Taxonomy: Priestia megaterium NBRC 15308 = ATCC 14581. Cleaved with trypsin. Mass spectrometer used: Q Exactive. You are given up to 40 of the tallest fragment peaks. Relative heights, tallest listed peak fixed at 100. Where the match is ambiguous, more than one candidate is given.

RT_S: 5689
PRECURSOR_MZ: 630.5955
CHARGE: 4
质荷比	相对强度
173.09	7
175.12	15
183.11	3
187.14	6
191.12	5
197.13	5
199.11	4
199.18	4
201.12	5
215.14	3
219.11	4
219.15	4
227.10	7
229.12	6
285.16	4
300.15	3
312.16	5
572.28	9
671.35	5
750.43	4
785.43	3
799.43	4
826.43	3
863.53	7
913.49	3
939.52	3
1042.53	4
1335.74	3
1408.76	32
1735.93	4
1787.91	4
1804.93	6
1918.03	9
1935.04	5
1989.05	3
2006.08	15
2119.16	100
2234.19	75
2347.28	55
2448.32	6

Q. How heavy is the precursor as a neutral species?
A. Multiplying (m/z − 1.00728) by 4 gives a neutral mass of 2518.353 Da.

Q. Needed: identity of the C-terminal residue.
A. Arginine, symbol R.

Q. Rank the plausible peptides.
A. {"ATIDLALQREPLREELVSYFR": "99%"}

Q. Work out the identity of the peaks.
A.
b2	173.09
y1	175.12
int TI-CO	187.14
int TI-H2O	197.13
int EP-CO	199.11
int ID-CO	201.12
int TI	215.14
int EP	227.10
int ID	229.12
int DLA	300.15
y4	572.28
y5	671.35
y7	913.49
y11	1408.76
b15	1735.93
y14-NH3	1804.93
y15-NH3	1918.03
y15	1935.04
y16-NH3	1989.05
y16	2006.08
y17	2119.16
y18	2234.19
y19	2347.28
y20	2448.32

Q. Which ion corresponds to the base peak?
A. The ion observed at m/z 2119.16 is y17. It represents the last 17 residues (LALQREPLREELVSYFR), charge 1+.

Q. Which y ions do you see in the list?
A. y1, y4, y5, y7, y11, y15, y16, y17, y18, y19 and y20.

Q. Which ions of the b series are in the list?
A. b2 and b15.